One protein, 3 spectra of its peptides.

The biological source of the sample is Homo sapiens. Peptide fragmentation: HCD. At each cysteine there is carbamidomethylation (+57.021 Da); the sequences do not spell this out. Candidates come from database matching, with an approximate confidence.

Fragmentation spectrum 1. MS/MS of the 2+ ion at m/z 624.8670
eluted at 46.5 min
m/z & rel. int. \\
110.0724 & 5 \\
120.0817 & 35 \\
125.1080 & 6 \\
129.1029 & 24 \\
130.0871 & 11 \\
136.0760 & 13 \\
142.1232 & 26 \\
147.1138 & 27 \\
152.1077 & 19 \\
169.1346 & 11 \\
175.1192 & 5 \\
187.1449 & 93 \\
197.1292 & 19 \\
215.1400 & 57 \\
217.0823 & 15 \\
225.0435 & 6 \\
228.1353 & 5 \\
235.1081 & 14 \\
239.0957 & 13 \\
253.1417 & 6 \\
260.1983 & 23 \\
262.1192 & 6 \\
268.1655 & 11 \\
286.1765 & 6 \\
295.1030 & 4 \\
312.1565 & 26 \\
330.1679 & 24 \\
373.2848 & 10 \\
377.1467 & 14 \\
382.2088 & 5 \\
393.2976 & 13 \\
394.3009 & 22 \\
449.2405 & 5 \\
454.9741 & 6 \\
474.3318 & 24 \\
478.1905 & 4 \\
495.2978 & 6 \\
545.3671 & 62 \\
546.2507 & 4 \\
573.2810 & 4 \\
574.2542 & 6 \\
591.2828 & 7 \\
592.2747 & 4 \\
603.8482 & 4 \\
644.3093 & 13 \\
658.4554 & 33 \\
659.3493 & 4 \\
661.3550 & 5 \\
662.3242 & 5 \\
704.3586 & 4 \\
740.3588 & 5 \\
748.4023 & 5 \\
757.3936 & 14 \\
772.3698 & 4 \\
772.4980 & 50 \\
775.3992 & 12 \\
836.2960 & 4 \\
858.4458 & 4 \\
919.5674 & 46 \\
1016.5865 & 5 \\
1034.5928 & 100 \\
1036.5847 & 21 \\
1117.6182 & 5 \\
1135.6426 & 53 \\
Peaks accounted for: 147.1138 -> y1 +K, 260.1983 -> y2 +I, 373.2848 -> y3 +I, 474.3318 -> y4 +T, 545.3671 -> y5 +A, 658.4554 -> y6 +I, 772.4980 -> y7 +N, 919.5674 -> y8 +F, 1034.5928 -> y9 +D, 1135.6426 -> y10 +T, 215.1400 -> b2 +LT, 330.1679 -> b3 +D, 591.2828 -> b5 +FN, 704.3586 -> b6 +I, 775.3992 -> b7 +A, 129.1029 -> y1-H2O, 130.0871 -> y1-NH3, 1016.5865 -> y9-H2O, 197.1292 -> b2-H2O, 312.1565 -> b3-H2O, 574.2542 -> b5-NH3, 757.3936 -> b7-H2O, 858.4458 -> b8-H2O, 187.1449 -> a2, 217.0823 -> internal-TD, 228.1353 -> internal-NI, 262.1192 -> internal-FN, 268.1655 -> internal-IAT-H2O, 286.1765 -> internal-IAT, 377.1467 -> internal-DFN, 120.0817 -> immonium F
Match: LTDFNIATIIK
Est. probability: 99%

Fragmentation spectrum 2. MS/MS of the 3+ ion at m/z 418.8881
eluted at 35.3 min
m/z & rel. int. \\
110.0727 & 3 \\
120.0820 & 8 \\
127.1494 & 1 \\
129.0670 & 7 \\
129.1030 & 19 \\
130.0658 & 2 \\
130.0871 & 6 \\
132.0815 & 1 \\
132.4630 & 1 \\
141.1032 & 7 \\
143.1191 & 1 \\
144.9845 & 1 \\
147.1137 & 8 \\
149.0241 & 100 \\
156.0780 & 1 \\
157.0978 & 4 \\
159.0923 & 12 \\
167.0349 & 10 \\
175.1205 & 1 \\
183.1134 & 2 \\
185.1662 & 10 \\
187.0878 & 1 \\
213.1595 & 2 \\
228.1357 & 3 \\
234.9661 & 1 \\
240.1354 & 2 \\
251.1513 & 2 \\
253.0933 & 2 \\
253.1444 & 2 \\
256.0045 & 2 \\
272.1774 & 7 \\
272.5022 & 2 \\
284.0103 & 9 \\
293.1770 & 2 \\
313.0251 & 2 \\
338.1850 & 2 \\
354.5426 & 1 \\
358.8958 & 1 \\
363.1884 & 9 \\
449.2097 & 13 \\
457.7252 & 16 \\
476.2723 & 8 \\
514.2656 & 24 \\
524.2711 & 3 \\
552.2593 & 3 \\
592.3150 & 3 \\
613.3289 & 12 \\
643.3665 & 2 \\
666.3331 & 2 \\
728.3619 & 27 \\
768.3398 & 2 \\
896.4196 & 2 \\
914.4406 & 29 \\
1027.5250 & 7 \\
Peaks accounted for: 147.1137 -> y1 +K, 363.1884 -> y3 +SE, 476.2723 -> y4 +L, 613.3289 -> y5 +H, 728.3619 -> y6 +D, 914.4406 -> y7 +W, 457.7252 -> y7^2, 1027.5250 -> y8 +L, 514.2656 -> y8^2, 592.3150 -> y10^2 +GV, 129.0670 -> b2 +AG, 228.1357 -> b3 +V, 129.1030 -> y1-H2O, 130.0871 -> y1-NH3, 130.0658 -> y2-NH3^2, 896.4196 -> y7-H2O, 449.2097 -> y7-NH3^2, 157.0978 -> internal-GV, 185.1662 -> internal-VL-CO, 213.1595 -> internal-VL, 251.1513 -> internal-HL, 253.0933 -> internal-DH, 338.1850 -> internal-HLS, 552.2593 -> internal-LWDH, 110.0727 -> immonium H, 159.0923 -> immonium W
Match: AGVLWDHLSEK
Est. probability: 99%

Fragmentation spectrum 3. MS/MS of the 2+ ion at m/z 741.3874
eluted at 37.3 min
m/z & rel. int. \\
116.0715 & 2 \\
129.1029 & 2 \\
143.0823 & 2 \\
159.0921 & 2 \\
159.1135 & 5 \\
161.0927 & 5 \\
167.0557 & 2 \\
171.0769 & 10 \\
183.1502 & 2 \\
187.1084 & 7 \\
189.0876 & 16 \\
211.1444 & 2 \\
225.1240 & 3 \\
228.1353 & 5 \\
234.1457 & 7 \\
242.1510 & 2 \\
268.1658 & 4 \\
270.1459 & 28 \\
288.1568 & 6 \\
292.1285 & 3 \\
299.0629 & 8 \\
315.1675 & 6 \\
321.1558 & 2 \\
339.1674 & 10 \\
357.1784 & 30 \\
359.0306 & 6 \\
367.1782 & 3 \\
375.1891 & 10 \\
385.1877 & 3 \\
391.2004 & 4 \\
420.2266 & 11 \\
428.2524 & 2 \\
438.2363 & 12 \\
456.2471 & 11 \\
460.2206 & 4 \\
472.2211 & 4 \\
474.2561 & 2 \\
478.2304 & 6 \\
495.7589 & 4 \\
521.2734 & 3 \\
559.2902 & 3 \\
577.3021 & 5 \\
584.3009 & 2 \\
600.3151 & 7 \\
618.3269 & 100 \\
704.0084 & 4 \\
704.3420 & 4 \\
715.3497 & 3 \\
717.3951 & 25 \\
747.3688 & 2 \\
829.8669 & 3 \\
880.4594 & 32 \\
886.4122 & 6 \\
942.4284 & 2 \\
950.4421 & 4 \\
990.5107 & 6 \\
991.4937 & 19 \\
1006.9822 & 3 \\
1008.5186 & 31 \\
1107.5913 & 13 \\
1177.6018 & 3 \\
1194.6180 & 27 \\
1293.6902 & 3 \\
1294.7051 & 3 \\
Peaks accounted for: 234.1457 -> y2 +SK, 420.2266 -> y3 +W, 521.2734 -> y4 +T, 618.3269 -> y5 +P, 717.3951 -> y6 +V, 880.4594 -> y7 +Y, 1008.5186 -> y8 +Q, 1107.5913 -> y9 +V, 1194.6180 -> y10 +S, 1293.6902 -> y11 +V, 189.0876 -> b2 +ST, 288.1568 -> b3 +V, 375.1891 -> b4 +S, 474.2561 -> b5 +V, 129.1029 -> y1-H2O, 600.3151 -> y5-H2O, 990.5107 -> y8-H2O, 991.4937 -> y8-NH3, 495.7589 -> y8-H2O^2, 1177.6018 -> y10-NH3, 171.0769 -> b2-H2O, 270.1459 -> b3-H2O, 357.1784 -> b4-H2O, 456.2471 -> b5-H2O, 584.3009 -> b6-H2O, 747.3688 -> b7-H2O, 161.0927 -> a2, 159.1135 -> internal-VS-CO, 187.1084 -> internal-VS, 228.1353 -> internal-VQ, 292.1285 -> internal-QY, 315.1675 -> internal-SVQ, 367.1782 -> internal-PTW-H2O, 385.1877 -> internal-PTW, 391.2004 -> internal-VQY, 472.2211 -> internal-PTWS, 478.2304 -> internal-SVQY, 159.0921 -> immonium W
Match: STVSVQYVPTWSK
Est. probability: 99%

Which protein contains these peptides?
Serine/threonine-protein kinase 32C (STK32C, Q86UX6).

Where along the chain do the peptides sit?
LTDFNIATIIK (232-242), STVSVQYVPTWSK (311-323), AGVLWDHLSEK (354-364).

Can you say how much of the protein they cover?
They account for 35 of the protein's 486 residues (7%).